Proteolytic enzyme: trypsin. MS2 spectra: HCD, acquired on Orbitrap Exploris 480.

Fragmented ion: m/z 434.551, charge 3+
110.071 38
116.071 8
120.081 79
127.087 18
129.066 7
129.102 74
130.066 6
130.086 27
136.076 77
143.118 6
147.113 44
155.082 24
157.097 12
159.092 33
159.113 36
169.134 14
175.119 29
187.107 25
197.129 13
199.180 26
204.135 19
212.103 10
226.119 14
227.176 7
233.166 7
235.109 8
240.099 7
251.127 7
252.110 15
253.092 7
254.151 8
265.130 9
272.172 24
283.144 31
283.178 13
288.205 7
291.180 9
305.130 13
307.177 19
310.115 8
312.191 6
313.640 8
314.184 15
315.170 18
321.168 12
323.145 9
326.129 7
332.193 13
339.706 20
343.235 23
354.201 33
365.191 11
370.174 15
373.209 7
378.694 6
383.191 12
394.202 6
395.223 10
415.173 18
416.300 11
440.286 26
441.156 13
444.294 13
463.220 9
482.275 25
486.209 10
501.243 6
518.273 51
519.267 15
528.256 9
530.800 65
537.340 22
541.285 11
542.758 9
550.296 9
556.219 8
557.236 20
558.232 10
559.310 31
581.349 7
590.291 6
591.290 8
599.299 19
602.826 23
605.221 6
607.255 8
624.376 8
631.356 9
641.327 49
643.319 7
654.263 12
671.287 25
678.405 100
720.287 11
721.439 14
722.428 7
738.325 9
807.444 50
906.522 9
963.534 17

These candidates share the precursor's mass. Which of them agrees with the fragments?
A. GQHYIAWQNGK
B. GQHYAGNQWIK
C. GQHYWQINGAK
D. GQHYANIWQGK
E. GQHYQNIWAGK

Chosen: D (GQHYANIWQGK).

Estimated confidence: 99%
Peaks accounted for:
110.071  immonium H
129.102  y_1-H2O
130.086  y_1-NH3
136.076  immonium Y
147.113  y_1
159.092  immonium W
187.107  y_2-NH3
204.135  y_2
251.127  y_4-NH3++
305.130  b_3-H2O
314.184  y_3-H2O
315.170  y_3-NH3
323.145  b_3
332.193  y_3
373.209  y_6++
486.209  b_4
501.243  y_4-NH3
518.273  y_4
631.356  y_5
654.263  b_6-NH3
671.287  b_6
Probably mixed in: VSGPGVEPHGVLR [z=3] - y_1 175.119, y_2 288.205, y_4 444.294, y_5 581.349, y_6 678.405, y_7 807.444, y_9 963.534